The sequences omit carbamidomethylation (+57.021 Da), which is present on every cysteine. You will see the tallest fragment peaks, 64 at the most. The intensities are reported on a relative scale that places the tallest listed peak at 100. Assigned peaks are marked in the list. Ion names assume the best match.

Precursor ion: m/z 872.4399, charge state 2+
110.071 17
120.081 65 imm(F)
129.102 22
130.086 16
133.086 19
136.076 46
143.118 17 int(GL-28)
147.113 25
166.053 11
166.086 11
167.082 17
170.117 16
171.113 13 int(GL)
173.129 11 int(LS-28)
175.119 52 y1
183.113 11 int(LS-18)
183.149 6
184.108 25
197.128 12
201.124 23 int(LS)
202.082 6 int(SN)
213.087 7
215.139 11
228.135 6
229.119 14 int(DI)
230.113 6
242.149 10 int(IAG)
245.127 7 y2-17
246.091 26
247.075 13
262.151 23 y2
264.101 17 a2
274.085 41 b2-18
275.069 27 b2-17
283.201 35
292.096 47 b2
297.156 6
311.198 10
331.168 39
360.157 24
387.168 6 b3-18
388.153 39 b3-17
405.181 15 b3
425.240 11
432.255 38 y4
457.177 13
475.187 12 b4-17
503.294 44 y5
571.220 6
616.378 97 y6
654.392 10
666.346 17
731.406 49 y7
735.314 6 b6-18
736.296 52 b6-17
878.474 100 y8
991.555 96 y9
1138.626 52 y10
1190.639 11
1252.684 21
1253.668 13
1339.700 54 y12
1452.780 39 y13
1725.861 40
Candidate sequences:
- QM[Dioxidation]LSNFLFDIAGLSR (0.90)
Mods: dioxidation on M2
Monoisotopic mass: 1742.8662 Da
Mass error: -0.5 ppm
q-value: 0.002
Observed mass: 1742.865 Da
Order not shown by the fragments: Q1-M2, S4-N5, G12-L13

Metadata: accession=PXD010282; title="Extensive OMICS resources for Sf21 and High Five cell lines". Species listed for the study: Spodoptera frugiperda and Trichoplusia ni. Sample conditions: strain: Sf21; material: cells; extract: tryptic peptides, high pH reversed-phase prefractionated; method: MaxQuant Andromeda peak list, HCD FTMS. Cleavage enzyme: trypsin. Fragment peaks have been charge-reduced to 1+ wherever their charge could be determined.